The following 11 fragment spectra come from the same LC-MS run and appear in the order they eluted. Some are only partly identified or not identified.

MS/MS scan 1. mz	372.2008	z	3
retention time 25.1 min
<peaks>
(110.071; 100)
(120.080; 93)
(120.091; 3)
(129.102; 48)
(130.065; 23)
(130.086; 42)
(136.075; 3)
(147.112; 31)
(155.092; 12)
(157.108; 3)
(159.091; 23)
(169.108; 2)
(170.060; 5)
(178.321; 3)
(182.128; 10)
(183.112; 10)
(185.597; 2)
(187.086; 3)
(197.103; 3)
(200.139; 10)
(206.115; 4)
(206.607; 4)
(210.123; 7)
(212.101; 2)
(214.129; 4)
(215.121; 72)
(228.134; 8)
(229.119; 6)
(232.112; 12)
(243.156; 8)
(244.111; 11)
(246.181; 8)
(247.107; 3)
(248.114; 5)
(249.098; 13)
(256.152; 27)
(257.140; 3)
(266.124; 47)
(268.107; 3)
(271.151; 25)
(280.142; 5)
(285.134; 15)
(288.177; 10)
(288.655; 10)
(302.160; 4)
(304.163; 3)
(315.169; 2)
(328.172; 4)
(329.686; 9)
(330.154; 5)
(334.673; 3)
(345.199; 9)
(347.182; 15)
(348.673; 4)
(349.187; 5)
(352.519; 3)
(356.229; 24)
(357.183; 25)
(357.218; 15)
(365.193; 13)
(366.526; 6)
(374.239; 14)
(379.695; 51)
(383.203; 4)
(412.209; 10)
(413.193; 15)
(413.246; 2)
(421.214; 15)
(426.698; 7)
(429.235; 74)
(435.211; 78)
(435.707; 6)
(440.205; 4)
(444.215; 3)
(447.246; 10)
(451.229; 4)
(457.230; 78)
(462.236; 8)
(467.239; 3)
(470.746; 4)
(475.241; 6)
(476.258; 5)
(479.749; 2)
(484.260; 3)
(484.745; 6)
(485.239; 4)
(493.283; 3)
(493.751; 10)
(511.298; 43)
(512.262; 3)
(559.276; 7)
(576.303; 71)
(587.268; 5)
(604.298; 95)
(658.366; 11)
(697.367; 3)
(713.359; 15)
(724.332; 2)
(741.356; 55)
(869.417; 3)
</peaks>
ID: RGGWFHQVK
ID confidence: very high, 99%
Calculated mass: 1113.5832 Da | Explained intensity: 70% | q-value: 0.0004 | Neutral mass: 1113.581 Da | Residues whose order the peaks leave open: none
What each peak is: 110.071 (immonium H), 120.080 (immonium F), 129.102 (y_1-H2O), 130.086 (y_1-NH3), 147.112 (y_1), 159.091 (immonium W), 197.103 (b_2-NH3), 200.139 (int QV-CO), 214.129 (b_2), 228.134 (int QV), 229.119 (b_4++), 243.156 (a_3), 246.181 (y_2), 256.152 (y_4++), 257.140 (int FH-CO), 266.124 (int HQ), 271.151 (b_3), 285.134 (int FH), 329.686 (y_5++), 356.229 (y_3-H2O), 365.193 (int HQV), 366.526 (precursor-NH3+++), 374.239 (y_3), 413.193 (int FHQ), 426.698 (b_7-NH3++), 429.235 (a_4), 435.211 (b_7++), 440.205 (b_4-NH3), 457.230 (b_4), 479.749 (y_8++), 484.745 (b_8++), 511.298 (y_4), 512.262 (int FHQV), 576.303 (a_5), 587.268 (b_5-NH3), 604.298 (b_5), 658.366 (y_5), 713.359 (a_6), 724.332 (b_6-NH3), 741.356 (b_6), 869.417 (b_7)

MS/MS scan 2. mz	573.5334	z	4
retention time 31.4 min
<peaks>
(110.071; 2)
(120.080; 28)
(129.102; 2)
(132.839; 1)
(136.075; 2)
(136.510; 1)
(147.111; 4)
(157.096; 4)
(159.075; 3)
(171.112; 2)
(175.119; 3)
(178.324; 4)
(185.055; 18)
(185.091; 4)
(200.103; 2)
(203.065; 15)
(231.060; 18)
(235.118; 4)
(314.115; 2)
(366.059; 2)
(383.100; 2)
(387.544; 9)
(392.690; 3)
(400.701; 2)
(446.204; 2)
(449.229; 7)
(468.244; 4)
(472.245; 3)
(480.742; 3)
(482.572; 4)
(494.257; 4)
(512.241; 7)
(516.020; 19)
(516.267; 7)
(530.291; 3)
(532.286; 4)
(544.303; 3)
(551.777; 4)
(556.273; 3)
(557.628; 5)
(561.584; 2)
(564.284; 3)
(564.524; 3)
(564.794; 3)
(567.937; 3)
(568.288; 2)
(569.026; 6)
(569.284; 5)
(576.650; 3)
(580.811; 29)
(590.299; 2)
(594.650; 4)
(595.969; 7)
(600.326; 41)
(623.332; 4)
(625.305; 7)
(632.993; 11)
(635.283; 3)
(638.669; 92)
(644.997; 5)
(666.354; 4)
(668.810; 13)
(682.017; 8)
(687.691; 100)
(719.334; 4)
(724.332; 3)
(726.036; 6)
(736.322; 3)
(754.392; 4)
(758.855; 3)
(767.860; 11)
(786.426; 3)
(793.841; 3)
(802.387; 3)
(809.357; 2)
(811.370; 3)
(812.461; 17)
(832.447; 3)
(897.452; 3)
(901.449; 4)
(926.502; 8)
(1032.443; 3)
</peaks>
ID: DDFDARPSQVPHNPTRPVDK
ID confidence: very high, 99%
Calculated mass: 2290.1091 Da | Explained intensity: 65% | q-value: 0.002 | Neutral mass: 2290.104 Da | Residues whose order the peaks leave open: P7-Q9, P14-D19
What each peak is: 110.071 (immonium H), 120.080 (immonium F), 129.102 (y_1-H2O), 147.111 (y_1), 157.096 (int PS-CO), 185.091 (int PS), 203.065 (a_2), 231.060 (b_2), 235.118 (int PH), 387.544 (y_10+++), 516.020 (y_18++++), 516.267 (y_18++++ M+1), 532.286 (y_9++), 569.026 (precursor-H2O++++), 569.284 (precursor-NH3++++), 576.650 (y_15+++), 580.811 (y_10++), 600.326 (y_16+++), 638.669 (y_17+++), 666.354 (int PTRPVD), 687.691 (y_18+++), 726.036 (y_19+++), 786.426 (y_14++), 812.461 (y_7), 926.502 (y_8), 1032.443 (b_9)

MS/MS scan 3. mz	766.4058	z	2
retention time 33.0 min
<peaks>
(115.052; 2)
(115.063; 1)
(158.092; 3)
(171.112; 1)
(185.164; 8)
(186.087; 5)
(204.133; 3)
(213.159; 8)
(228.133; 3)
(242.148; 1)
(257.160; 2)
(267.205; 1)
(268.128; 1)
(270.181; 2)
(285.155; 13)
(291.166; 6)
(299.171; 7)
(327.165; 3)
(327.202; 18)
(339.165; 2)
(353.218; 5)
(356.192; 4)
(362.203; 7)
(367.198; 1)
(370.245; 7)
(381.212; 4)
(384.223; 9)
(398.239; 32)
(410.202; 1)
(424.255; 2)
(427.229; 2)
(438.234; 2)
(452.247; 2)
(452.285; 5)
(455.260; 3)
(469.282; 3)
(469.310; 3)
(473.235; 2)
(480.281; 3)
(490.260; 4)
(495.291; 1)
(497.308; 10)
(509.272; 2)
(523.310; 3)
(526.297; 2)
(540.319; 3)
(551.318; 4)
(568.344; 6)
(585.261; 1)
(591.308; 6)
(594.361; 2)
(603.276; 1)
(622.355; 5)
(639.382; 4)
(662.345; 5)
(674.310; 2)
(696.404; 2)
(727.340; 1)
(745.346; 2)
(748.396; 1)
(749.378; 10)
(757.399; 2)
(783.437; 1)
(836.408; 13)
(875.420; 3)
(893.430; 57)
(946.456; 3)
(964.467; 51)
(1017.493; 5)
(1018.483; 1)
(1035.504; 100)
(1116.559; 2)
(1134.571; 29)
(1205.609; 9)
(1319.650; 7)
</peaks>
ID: VLNAVAAGSSATQASGK
ID confidence: very high, 99%
Calculated mass: 1530.8002 Da | Explained intensity: 87% | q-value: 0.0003 | Neutral mass: 1530.797 Da | Residues whose order the peaks leave open: V1-L2, G16-K17
What each peak is: 158.092 (int NA-CO), 171.112 (int AV), 185.164 (a_2), 186.087 (int NA), 204.133 (y_2), 213.159 (b_2), 228.133 (int LN), 242.148 (int AVA), 285.155 (int NAV), 291.166 (y_3), 299.171 (int LNA), 327.202 (b_3), 356.192 (int NAVA), 362.203 (y_4), 370.245 (a_4), 381.212 (b_4-NH3), 398.239 (b_4), 469.310 (a_5), 473.235 (y_5-NH3), 480.281 (b_5-NH3), 490.260 (y_5), 497.308 (b_5), 551.318 (b_6-NH3), 568.344 (b_6), 591.308 (y_6), 622.355 (b_7-NH3), 639.382 (b_7), 662.345 (y_7), 696.404 (b_8), 749.378 (y_8), 757.399 (precursor-H2O++), 783.437 (b_9), 836.408 (y_9), 875.420 (y_10-H2O), 893.430 (y_10), 946.456 (y_11-H2O), 964.467 (y_11), 1017.493 (y_12-H2O), 1018.483 (y_12-NH3), 1035.504 (y_12), 1116.559 (y_13-H2O), 1134.571 (y_13), 1205.609 (y_14), 1319.650 (y_15)

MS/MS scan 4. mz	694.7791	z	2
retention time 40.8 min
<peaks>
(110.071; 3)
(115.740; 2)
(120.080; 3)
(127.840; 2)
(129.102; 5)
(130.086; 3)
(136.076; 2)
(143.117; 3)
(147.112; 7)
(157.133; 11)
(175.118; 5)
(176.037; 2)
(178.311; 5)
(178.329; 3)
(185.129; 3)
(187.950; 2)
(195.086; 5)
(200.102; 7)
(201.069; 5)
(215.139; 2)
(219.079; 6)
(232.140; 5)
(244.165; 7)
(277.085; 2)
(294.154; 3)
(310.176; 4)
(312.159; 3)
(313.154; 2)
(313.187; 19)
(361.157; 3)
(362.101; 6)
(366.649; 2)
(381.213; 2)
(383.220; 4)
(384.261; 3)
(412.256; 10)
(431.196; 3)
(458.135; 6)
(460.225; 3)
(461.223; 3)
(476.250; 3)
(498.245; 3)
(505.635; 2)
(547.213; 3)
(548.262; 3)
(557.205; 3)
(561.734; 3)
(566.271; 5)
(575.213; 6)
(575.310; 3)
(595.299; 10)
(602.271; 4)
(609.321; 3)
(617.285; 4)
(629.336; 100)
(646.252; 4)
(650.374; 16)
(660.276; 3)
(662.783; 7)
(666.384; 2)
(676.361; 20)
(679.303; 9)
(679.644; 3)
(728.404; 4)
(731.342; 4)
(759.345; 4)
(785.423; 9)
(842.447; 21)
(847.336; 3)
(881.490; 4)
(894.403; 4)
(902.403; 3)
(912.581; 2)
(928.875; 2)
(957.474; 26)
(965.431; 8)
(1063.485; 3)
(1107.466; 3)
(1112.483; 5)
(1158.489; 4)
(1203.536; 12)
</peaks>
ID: M(+15.99)EM(+15.99)AC(+125.05)DQLYK
ID confidence: high, 90%
Calculated mass: 1387.5458 Da | Explained intensity: 9% | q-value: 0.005 | Neutral mass: 1387.544 Da | Residues whose order the peaks leave open: M1-E2, C5-L8
What each peak is: 129.102 (y_1-H2O), 130.086 (y_1-NH3), 136.076 (immonium Y), 147.112 (y_1), 277.085 (b_2), 310.176 (y_2), 662.783 (precursor-CH4SO++), 894.403 (y_6), 965.431 (y_7), 1112.483 (y_8)

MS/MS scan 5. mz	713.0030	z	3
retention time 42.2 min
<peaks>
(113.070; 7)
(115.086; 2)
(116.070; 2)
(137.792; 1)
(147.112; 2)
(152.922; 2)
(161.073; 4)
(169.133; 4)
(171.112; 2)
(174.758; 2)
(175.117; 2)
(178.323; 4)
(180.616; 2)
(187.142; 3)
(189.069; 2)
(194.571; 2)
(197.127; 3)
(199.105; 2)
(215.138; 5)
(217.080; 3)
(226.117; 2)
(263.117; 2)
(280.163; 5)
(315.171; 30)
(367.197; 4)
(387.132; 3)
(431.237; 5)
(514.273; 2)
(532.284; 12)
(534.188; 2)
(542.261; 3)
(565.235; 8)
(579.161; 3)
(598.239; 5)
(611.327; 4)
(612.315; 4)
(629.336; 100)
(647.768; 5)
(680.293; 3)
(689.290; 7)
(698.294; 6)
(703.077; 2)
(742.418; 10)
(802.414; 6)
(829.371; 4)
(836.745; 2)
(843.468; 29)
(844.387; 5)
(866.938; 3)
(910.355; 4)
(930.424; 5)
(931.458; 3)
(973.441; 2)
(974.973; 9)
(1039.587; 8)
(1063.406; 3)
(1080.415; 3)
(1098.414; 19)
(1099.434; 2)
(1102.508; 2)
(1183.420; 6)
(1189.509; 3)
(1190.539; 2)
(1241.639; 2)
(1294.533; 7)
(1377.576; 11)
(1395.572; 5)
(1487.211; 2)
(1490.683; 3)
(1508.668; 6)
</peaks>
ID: GMSEEPQHSDPVTIPTAANR
ID confidence: very high, 99%
Calculated mass: 2135.9906 Da | Explained intensity: 79% | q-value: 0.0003 | Neutral mass: 2135.987 Da | Residues whose order the peaks leave open: G1-M2, P6-H8, S9-D10, A17-N19
What each peak is: 161.073 (a_2), 169.133 (int PV-CO), 175.117 (y_1), 187.142 (int TI-CO), 189.069 (b_2), 197.127 (int PV), 215.138 (int TI), 217.080 (int SE), 226.117 (int PQ), 315.171 (y_6++), 387.132 (b_4-H2O), 431.237 (y_4), 514.273 (y_5-H2O), 532.284 (y_5), 534.188 (b_5), 565.235 (int PQHSD), 598.239 (b_11++), 611.327 (y_6-H2O), 612.315 (y_6-NH3), 629.336 (y_6), 647.768 (b_12++), 689.290 (b_13-H2O++), 698.294 (b_13++), 742.418 (y_7), 802.414 (y_15++), 843.468 (y_8), 866.938 (y_16++), 931.458 (y_17++), 973.441 (b_19-NH3++), 974.973 (y_18++), 1039.587 (y_10), 1080.415 (b_10-H2O), 1098.414 (b_10), 1241.639 (y_12), 1294.533 (b_12), 1377.576 (b_13-H2O), 1395.572 (b_13), 1508.668 (b_14)

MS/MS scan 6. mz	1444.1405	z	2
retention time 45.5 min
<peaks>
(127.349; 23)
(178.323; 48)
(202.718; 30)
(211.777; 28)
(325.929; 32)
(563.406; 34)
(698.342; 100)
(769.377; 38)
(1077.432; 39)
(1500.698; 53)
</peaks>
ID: MFDGAGNESPAPAAAGASTSGEAAAPNGDAPK
ID confidence: low, 60%
Neutral mass: 2886.266 Da
What each peak is: 698.342 (y_7), 769.377 (y_8), 1077.432 (b_11), 1500.698 (y_17)

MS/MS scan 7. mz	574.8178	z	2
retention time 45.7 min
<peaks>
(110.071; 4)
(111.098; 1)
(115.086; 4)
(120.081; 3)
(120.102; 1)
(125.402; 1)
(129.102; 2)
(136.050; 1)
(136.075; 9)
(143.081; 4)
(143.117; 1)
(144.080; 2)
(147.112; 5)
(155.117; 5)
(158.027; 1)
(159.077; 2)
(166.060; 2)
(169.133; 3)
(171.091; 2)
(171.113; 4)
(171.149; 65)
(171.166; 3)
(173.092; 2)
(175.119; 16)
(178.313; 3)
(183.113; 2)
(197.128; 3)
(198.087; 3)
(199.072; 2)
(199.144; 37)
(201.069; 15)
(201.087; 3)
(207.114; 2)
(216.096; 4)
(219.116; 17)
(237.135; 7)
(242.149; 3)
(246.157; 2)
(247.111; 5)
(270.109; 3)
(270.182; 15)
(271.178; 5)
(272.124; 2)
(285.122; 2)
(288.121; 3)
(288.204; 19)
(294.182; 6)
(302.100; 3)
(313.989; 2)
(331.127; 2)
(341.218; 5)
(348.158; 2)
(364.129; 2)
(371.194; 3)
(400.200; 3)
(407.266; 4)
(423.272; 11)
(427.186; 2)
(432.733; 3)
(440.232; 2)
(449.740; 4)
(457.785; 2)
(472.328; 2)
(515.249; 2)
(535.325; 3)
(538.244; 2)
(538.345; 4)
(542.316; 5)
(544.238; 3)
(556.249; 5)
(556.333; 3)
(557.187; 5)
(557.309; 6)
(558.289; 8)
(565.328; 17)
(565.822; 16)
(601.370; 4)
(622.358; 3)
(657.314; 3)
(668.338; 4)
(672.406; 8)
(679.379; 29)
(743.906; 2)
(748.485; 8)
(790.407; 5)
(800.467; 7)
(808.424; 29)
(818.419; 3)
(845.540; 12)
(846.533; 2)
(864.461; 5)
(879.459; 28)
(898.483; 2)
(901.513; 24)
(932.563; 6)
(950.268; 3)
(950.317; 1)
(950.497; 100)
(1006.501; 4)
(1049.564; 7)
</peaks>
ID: VVAAEGSGALFK
ID confidence: very high, 99%
Calculated mass: 1147.6237 Da | Explained intensity: 52% | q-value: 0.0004 | Neutral mass: 1147.621 Da | Residues whose order the peaks leave open: G8-A9
What each peak is: 115.086 (int AA-CO), 120.081 (immonium F), 129.102 (y_1-H2O), 143.081 (int AA), 143.117 (int VA-CO), 147.112 (y_1), 171.113 (int VA), 171.149 (a_2), 173.092 (int AE-CO), 198.087 (int SGA-H2O), 199.144 (b_2), 201.087 (int AE), 216.096 (int SGA), 242.149 (int VAA), 270.182 (b_3), 272.124 (int AAE), 294.182 (y_2), 331.127 (int EGSG), 341.218 (b_4), 371.194 (int VAAE), 407.266 (y_3), 440.232 (y_9++), 535.325 (y_5), 622.358 (y_6), 679.379 (y_7), 790.407 (y_8-H2O), 808.424 (y_8), 879.459 (y_9), 950.497 (y_10), 1049.564 (y_11)

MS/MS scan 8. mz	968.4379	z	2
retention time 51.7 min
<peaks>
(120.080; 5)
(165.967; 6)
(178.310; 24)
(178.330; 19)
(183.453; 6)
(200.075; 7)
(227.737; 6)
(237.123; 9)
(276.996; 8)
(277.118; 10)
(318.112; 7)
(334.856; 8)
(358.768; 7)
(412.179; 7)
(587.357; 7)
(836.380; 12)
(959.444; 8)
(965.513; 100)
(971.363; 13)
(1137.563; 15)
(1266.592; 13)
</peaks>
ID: TYFEEEGDPGSHDLLAR
ID confidence: high, 90%
Calculated mass: 1934.8646 Da | Explained intensity: 67% | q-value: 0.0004 | Neutral mass: 1934.861 Da | Residues whose order the peaks leave open: T1-Y2, G7-D8, P9-H12, D13-R17
What each peak is: 120.080 (immonium F), 237.123 (a_2), 277.118 (int FE), 412.179 (b_3), 587.357 (y_5), 836.380 (y_15++), 959.444 (precursor-H2O++), 965.513 (y_9), 971.363 (b_8), 1137.563 (y_11), 1266.592 (y_12)

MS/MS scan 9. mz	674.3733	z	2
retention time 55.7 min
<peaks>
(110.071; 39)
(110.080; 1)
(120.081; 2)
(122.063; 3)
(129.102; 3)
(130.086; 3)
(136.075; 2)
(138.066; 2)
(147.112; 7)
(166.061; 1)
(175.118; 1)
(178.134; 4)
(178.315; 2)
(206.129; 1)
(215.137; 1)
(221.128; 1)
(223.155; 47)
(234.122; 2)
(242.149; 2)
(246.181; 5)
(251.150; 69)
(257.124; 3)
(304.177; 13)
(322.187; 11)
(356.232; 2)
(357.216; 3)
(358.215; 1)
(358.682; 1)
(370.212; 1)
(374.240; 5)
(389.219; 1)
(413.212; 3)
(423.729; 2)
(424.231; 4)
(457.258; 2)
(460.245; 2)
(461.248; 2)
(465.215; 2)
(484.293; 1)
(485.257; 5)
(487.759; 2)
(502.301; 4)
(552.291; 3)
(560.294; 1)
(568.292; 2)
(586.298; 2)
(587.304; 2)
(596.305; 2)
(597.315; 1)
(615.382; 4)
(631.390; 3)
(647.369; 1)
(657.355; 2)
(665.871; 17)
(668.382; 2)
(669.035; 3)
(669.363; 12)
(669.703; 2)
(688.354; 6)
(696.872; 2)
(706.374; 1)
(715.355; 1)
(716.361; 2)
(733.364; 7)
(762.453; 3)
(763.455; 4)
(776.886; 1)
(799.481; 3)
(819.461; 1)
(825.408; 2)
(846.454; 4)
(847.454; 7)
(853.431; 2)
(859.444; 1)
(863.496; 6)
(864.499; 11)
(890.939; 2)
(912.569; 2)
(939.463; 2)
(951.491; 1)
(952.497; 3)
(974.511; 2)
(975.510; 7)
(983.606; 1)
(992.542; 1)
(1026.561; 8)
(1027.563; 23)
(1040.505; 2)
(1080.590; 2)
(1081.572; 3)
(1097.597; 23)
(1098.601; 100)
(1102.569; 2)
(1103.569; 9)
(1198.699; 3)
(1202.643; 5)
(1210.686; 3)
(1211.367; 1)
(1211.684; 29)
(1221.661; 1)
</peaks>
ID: HLAYTFLQQVK
ID confidence: very high, 99%
Calculated mass: 1346.7347 Da | Explained intensity: 46% | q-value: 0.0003 | Neutral mass: 1346.732 Da | Residues whose order the peaks leave open: none
What each peak is: 110.071 (immonium H), 120.081 (immonium F), 129.102 (y_1-H2O), 130.086 (y_1-NH3), 136.075 (immonium Y), 147.112 (y_1), 223.155 (a_2), 242.149 (int LQ), 246.181 (y_2), 251.150 (b_2), 257.124 (int QQ), 304.177 (b_3-H2O), 322.187 (b_3), 356.232 (y_3-H2O), 357.216 (y_3-NH3), 374.240 (y_3), 389.219 (int FLQ), 423.729 (b_7++), 487.759 (b_8++), 502.301 (y_4), 568.292 (b_5-H2O), 586.298 (b_5), 615.382 (y_5), 715.355 (b_6-H2O), 733.364 (b_6), 762.453 (y_6), 846.454 (b_7), 863.496 (y_7), 974.511 (b_8), 1026.561 (y_8), 1097.597 (y_9), 1102.569 (b_9), 1210.686 (y_10)
Likely also present: RYVLVPALATNHGAAQWR, 3+, precursor 675.04. Ions: 175.118 (y_1), 560.294 (y_4), 631.390 (b_5), 688.354 (y_6), 799.481 (b_7), 825.408 (y_7), 912.569 (b_8), 983.606 (b_9), 1040.505 (y_9), 1198.699 (b_11)

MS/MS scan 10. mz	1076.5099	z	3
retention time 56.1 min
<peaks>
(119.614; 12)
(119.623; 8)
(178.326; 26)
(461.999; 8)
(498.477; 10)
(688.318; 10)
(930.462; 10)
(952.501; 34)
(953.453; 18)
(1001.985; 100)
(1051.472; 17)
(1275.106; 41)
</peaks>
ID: YLDSSLPSSFQPPPSSSSAPQDPHAATATQR
ID confidence: low, 60%
Neutral mass: 3226.508 Da
What each peak is: 952.501 (y_9), 953.453 (y_19++), 1001.985 (y_20++), 1275.106 (y_25++)

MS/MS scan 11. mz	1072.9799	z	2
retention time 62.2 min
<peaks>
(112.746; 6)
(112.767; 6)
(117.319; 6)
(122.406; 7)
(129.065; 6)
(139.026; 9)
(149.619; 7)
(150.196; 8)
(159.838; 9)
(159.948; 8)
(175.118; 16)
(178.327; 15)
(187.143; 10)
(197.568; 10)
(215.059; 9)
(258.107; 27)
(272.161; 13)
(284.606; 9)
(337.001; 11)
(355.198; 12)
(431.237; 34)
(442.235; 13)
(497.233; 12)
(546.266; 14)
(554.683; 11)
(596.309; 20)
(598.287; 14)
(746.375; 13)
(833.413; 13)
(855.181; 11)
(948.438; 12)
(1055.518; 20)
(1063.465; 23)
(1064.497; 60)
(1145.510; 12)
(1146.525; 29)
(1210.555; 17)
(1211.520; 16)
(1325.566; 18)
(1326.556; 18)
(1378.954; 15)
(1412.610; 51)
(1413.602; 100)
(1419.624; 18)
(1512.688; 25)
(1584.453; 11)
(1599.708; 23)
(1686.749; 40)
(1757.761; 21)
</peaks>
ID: SSTLASSVSDFDDSSLDQGAR
ID confidence: very high, 99%
Calculated mass: 2143.9505 Da | Explained intensity: 39% | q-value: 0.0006 | Neutral mass: 2143.945 Da | Residues whose order the peaks leave open: S1-V8, S15-L16, Q18-A20
What each peak is: 175.118 (y_1), 258.107 (b_3-H2O), 272.161 (int LAS), 431.237 (y_4), 442.235 (b_5-H2O), 546.266 (y_5), 746.375 (y_7), 833.413 (y_8), 948.438 (y_9), 1063.465 (y_10), 1064.497 (b_11-H2O), 1210.555 (y_11), 1325.566 (y_12), 1412.610 (y_13), 1599.708 (b_16)

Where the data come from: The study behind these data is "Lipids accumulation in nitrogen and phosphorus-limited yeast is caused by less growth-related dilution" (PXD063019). Species in the dataset: Yarrowia lipolytica and Rhodotorula toruloides. Experimental condition: strain: IFO0880; material: cells; method: label-free data-dependent acquisition, Orbitrap Fusion Lumos. Proteins were digested with trypsin. Frag. method: HCD.